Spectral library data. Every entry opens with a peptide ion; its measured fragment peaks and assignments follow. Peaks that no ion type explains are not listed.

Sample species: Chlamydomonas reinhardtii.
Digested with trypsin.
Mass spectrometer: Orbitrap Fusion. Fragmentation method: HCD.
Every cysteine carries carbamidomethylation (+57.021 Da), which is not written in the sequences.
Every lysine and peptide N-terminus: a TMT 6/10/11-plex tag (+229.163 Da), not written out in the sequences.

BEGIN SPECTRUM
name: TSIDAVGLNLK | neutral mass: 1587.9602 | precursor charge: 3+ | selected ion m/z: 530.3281
No.	mass/charge	relative abundance (%)	annotation
1	143.118	18	internal AV-CO
2	157.098	1	internal VG
3	171.113	9	internal AV
4	200.140	8	internal LN-CO
5	228.135	9	internal LN
6	230.171	12	whole tag
7	245.184	1	y2++
8	285.156	7	internal GLN
9	293.694	1	y3-NH3++
10	302.206	3	y3++
11	331.219	3	b1+
12	350.237	2	y4-NH3++
13	359.251	1	y1-NH3+
14	376.277	100	y1+
15	378.747	3	y5-NH3++
16	398.241	1	internal GLNL
17	418.251	7	b2+
18	471.353	1	y2-H2O+
19	489.361	55	y2+
20	503.341	2	a3+
21	513.325	1	b3-H2O+
22	524.327	2	parent-H2O+++
23	586.379	28	y3-NH3+
24	603.405	81	y3+
25	646.363	75	b4+
26	689.407	4	a5+
27	716.491	6	y4+
28	717.399	99	b5+
29	756.485	16	y5-NH3+
30	773.512	27	y5+
31	788.474	5	a6+
32	816.471	22	b6+
33	855.474	1	b7-H2O+
34	873.491	63	b7+
35	986.576	4	b8+
36	1100.620	1	b9+
END SPECTRUM
Confidence: firm